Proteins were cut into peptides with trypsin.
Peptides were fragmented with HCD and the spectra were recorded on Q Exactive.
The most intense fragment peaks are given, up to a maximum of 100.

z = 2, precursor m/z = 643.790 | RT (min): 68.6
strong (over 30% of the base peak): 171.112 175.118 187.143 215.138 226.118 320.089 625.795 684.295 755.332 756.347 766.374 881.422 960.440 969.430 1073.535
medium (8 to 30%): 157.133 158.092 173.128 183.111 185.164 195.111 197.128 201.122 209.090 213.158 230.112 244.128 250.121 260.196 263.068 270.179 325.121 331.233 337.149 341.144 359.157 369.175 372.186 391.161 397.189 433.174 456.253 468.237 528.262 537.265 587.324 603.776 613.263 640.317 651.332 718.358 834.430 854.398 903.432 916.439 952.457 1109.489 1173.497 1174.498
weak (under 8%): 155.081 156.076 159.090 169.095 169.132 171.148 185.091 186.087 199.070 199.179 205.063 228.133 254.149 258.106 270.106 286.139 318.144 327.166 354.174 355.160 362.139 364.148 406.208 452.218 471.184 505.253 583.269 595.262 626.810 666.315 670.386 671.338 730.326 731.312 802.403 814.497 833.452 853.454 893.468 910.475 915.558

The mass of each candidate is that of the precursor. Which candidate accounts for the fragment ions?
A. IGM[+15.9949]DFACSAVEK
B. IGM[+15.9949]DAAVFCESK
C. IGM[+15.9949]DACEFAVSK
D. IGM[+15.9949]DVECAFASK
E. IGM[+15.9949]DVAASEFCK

Answer: E
How many b and y ions does each candidate match? 7 for A, 7 for B, 6 for C, 7 for D and 11 for E.

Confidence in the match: confident, 99%
Fragment assignments:
mz,ion
171.112,b2
230.112,int AAS
250.121,y2
254.149,b3-CH4SO
286.139,int DVA
318.144,b3
320.089,int GM[+15.9949]D
359.157,int AASE
362.139,int M[+15.9949]DV
364.148,int SEF
369.175,b4-CH4SO
397.189,y3
433.174,b4
613.263,y5
684.295,y6
755.332,y7
854.398,y8
969.430,y9
1109.489,y11-CH4SO
1173.497,y11
1174.498,y11 isotope